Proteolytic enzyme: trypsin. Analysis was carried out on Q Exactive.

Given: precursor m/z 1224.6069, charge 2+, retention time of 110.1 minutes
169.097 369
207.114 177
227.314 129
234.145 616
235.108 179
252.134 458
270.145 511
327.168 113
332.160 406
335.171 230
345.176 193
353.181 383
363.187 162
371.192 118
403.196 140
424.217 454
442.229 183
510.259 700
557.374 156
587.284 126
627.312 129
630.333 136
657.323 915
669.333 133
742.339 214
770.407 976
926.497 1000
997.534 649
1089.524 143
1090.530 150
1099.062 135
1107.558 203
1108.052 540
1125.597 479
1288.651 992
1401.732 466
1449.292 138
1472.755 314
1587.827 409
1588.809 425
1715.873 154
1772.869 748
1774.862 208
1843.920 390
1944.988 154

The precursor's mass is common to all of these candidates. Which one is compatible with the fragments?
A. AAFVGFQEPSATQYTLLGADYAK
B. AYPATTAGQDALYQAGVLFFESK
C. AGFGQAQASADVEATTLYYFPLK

Answer: B

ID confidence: 0.99
Interpreted peaks: 169.097 = internal PA, 207.114 = a2, 234.145 = y2, 235.108 = b2, 252.134 = internal PAT-H2O, 270.145 = internal PAT, 332.160 = b3, 345.176 = y3-H2O, 363.187 = y3, 371.192 = internal PATT, 403.196 = b4, 442.229 = internal PATTA, 510.259 = y4, 587.284 = b6-H2O, 657.323 = y5, 770.407 = y6, 926.497 = y8, 997.534 = y9, 1099.062 = y21-NH3^2+, 1107.558 = y21^2+, 1125.597 = y10, 1288.651 = y11, 1401.732 = y12, 1472.755 = y13, 1587.827 = y14, 1715.873 = y15, 1772.869 = y16, 1774.862 = b18-NH3, 1843.920 = y17, 1944.988 = y18